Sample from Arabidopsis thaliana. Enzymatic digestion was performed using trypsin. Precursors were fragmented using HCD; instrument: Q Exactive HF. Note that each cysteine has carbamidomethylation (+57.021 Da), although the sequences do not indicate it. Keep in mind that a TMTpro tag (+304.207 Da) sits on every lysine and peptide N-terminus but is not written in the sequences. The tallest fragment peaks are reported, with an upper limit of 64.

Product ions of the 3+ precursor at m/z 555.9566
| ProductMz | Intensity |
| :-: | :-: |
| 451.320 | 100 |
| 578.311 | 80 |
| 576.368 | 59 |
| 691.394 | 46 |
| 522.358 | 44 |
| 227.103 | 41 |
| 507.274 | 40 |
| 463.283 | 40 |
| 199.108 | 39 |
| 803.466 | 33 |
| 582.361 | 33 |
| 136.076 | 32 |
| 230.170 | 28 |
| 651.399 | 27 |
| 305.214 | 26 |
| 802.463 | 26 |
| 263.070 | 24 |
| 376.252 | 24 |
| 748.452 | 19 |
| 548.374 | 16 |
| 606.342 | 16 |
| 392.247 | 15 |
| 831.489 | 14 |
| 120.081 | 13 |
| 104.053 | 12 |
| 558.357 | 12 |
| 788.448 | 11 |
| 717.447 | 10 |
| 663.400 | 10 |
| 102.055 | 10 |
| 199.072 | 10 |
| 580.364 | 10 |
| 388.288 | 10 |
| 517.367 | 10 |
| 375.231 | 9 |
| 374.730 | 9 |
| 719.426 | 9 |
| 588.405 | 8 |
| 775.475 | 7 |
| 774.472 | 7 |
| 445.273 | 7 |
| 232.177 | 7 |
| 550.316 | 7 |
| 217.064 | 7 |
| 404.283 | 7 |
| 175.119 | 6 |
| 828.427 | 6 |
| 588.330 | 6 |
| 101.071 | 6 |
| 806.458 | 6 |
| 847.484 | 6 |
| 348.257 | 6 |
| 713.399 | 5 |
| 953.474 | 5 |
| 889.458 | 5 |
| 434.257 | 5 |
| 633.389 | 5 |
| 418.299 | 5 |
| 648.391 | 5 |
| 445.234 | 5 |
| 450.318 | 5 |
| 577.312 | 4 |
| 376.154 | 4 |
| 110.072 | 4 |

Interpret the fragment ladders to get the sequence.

The precursor sits at m/z 555.9566 with charge 3+, so the neutral mass is 1664.848 Da.

y-ion series, C-terminus onward, starting at 19.018 (water plus a proton):
y1 451.320: +432.302 = K(+304.21)
y2 582.361: +131.041 = M
y3 713.399: +131.038 = M
y4 828.427: +115.028 = D
The gap from the last y ion to the whole peptide (MH+) is 837.43, which corresponds to a stretch that the mass alone does not identify

The b-ion series, read from the N-terminus, with a start of 1.007 (one proton):
b1 392.247: +391.240 = S with the terminal +304.21
b2 507.274: +115.027 = D
b3 578.311: +71.037 = A
b4 691.394: +113.083 = L/I

Between the cleavages of b 691.394 and y 828.427, by the precursor mass: 147.04 = M(+15.99)

Peptide matched to the spectrum: SDAIM[+15.9949]DMMK, computed mass 1664.843 Da. These steps cannot tell L from I.

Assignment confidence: confident
Fragment assignments: 451.320 y_1; 578.311 b_3; 691.394 b_4; 507.274 b_2; 582.361 y_2; 305.214 tag ion; 392.247 b_1; 104.053 immonium M; 663.400 a_4; 550.316 a_3; 828.427 y_4; 713.399 y_3; 889.458 b_6-CH4SO; 376.154 internal-IM[+15.9949]D